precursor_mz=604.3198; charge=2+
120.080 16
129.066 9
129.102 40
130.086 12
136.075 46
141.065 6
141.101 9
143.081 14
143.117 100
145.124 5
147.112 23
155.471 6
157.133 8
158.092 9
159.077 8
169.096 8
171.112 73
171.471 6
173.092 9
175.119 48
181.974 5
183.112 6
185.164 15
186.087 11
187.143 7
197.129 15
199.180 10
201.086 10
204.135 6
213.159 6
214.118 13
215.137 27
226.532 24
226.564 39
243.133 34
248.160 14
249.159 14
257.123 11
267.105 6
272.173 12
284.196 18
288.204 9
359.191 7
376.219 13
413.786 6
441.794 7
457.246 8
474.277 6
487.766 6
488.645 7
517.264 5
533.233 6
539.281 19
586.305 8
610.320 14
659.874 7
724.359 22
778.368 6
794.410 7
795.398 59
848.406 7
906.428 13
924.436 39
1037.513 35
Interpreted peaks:
147.112 → y1 +K
248.160 → y2 +T
376.219 → y3 +Q
539.281 → y4 +Y
610.320 → y5 +A
724.359 → y6 +N
795.398 → y7 +A
924.436 → y8 +E
1037.513 → y9 +L
171.112 → b2 +AV
284.196 → b3 +L
129.102 → y1-H2O
130.086 → y1-NH3
359.191 → y3-NH3
778.368 → y7-NH3
906.428 → y8-H2O
143.117 → a2
158.092 → int(AN-CO)
173.092 → int(EA-CO)
185.164 → int(VL-CO)
186.087 → int(AN)
201.086 → int(EA)
213.159 → int(VL)
215.137 → int(LE-CO)
243.133 → int(LE)
257.123 → int(ANA)
136.075 → imm Y
Sequences that fit:
  AVLEANAYQTK (prob. 99%)
Modified residues: none
Backbone bonds with an ion: 9 of 10
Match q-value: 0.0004
Neutral mass: 1206.625 Da
Residues whose order the peaks leave open: A1-V2

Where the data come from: Sample conditions: material: tomb wall material. Digest: trypsin. Instrument: Orbitrap Exploris 480.